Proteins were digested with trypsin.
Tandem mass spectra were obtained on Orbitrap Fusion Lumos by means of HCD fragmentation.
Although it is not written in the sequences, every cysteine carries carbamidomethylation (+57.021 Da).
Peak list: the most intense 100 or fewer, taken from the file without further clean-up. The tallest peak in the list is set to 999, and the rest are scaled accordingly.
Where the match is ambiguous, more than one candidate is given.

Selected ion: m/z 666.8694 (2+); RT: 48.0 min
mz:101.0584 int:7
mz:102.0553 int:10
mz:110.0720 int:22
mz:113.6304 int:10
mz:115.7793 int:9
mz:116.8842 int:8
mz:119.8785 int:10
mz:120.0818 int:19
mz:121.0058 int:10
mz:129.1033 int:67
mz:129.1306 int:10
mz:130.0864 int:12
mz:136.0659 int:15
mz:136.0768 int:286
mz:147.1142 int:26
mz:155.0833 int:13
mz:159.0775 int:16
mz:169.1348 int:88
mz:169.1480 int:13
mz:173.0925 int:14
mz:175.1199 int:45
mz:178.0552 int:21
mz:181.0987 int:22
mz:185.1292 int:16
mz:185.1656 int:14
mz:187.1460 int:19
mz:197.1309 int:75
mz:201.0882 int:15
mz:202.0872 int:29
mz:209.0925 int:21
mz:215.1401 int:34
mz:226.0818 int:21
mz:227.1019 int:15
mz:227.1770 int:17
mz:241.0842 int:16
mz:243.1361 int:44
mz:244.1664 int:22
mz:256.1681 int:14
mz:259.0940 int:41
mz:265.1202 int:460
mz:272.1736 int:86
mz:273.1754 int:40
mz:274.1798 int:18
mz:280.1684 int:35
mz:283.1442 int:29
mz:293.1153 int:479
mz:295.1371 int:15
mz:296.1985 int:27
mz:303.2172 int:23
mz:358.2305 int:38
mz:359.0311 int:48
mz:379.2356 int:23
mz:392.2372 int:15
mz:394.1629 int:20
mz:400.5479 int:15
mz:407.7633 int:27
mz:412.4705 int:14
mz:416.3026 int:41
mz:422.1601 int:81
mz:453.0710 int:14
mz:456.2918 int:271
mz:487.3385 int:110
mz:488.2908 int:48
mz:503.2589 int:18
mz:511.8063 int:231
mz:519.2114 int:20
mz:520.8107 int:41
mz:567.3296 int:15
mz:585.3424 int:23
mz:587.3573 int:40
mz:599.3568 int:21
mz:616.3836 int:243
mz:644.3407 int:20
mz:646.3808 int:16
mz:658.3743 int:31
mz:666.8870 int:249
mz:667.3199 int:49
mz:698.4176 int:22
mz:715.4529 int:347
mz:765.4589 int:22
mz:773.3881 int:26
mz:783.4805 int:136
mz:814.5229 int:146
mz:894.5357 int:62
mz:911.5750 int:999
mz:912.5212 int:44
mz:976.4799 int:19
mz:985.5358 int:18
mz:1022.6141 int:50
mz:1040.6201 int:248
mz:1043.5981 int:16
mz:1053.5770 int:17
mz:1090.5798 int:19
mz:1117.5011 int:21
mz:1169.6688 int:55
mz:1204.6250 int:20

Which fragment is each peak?
y1 +K: 147.1142
y2 +R: 303.2172
y3 +L: 416.3026
y4 +A: 487.3385
y5 +E: 616.3836
y6 +V: 715.4529
y6++: 358.2305
y7 +V: 814.5229
y7++: 407.7633
y8 +P: 911.5750
y8++: 456.2918
y9 +E: 1040.6201
y9++: 520.8107
y10 +E: 1169.6688
b2 +YE: 293.1153
b3 +E: 422.1601
b4 +P: 519.2114
y1-H2O: 129.1033
y1-NH3: 130.0864
y5-NH3: 599.3568
y9-H2O: 1022.6141
y9-H2O++: 511.8063
a2: 265.1202
a3: 394.1629
internal-PV-CO: 169.1348
internal-EA-CO: 173.0925
internal-AL: 185.1292
internal-PV: 197.1309
internal-EA: 201.0882
internal-EE-H2O: 241.0842
internal-EE: 259.0940
internal-PVV: 296.1985
E immonium: 102.0553
Y immonium: 136.0768

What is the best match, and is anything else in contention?
YEEPVVEALRK
Estimated confidence: 99%

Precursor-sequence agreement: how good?
The error is +11.8 ppm relative to the theoretical m/z of 666.8615.

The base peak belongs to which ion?
What appears at m/z 911.5750 is y8, namely the last 8 residues (PVVEALRK), charge 1+.

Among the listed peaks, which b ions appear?
b2, b3 and b4.